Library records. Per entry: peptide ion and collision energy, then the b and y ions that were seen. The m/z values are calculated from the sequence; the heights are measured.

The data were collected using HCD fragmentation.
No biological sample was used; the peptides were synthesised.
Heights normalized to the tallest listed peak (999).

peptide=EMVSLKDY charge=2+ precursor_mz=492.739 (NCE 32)
182.0812 (310) <y1>,
261.0904 (320) <b2>,
297.1081 (90) <y2>,
362.6974 (50) <y6 2+>,
425.2031 (999) <y3>,
447.1908 (20) <b4>,
538.2871 (280) <y4>,
625.3192 (909) <y5>,
724.3876 (320) <y6>,
803.3968 (30) <b7>

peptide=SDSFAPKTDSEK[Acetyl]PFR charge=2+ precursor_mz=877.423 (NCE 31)
175.1190 (30) <y1>,
203.0663 (30) <b2>,
290.0983 (200) <b3>,
419.2401 (130) <y3>,
437.1667 (30) <b4>,
508.2038 (30) <b5>,
575.2986 (40) <y9 2+>,
589.3456 (130) <y4>,
623.8250 (559) <y10 2+>,
659.3435 (150) <y11 2+>,
776.3937 (180) <y13 2+>,
805.4203 (230) <y6>,
920.4472 (130) <y7>,
1021.4949 (420) <y8>,
1149.5898 (140) <y9>,
1165.5007 (30) <b11>,
1246.6426 (999) <y10>,
1317.6797 (130) <y11>

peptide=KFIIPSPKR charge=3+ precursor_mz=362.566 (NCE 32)
175.1190 (260) <y1>,
200.6370 (80) <y3 2+>,
276.1707 (30) <b2>,
292.6794 (160) <y5 2+>,
303.2139 (80) <y2>,
349.2214 (30) <y6 2+>,
389.2547 (160) <b3>,
400.2667 (509) <y3>,
487.2987 (260) <y4>,
502.3388 (190) <b4>,
584.3515 (999) <y5>,
697.4355 (160) <y6>,
810.5196 (20) <y7>